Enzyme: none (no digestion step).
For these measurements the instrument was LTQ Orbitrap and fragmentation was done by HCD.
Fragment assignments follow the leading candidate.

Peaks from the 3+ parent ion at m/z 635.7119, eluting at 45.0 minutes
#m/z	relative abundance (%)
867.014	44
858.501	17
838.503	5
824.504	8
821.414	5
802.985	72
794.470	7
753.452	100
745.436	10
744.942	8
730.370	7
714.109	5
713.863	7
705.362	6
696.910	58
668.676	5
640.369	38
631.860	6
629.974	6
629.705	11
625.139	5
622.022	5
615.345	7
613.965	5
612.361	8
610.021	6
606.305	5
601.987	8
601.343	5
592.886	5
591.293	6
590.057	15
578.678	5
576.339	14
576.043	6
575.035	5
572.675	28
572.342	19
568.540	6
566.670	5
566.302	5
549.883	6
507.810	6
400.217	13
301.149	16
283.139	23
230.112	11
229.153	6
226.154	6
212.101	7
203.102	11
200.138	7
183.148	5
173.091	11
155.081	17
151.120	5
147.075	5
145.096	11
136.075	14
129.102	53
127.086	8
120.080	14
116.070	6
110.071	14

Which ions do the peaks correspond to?
745.436 -> y7 | 507.810 -> y9^2 | 576.339 -> y10^2 | 640.369 -> y11^2 | 696.910 -> y12^2 | 753.452 -> y13^2 | 802.985 -> y14^2 | 867.014 -> y15^2 | 173.091 -> b2 | 301.149 -> b3 | 400.217 -> b4 | 631.860 -> y11-17^2 | 744.942 -> y13-17^2 | 794.470 -> y14-17^2 | 858.501 -> y15-17^2 | 155.081 -> b2-18 | 283.139 -> b3-18 | 145.096 -> a2 | 629.705 -> parent-18^3 | 212.101 -> internal TQ-18 | 230.112 -> internal TQ | 110.071 -> H immonium

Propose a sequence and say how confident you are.
1. ATQVLIQHLRGLQKGRS | 0.99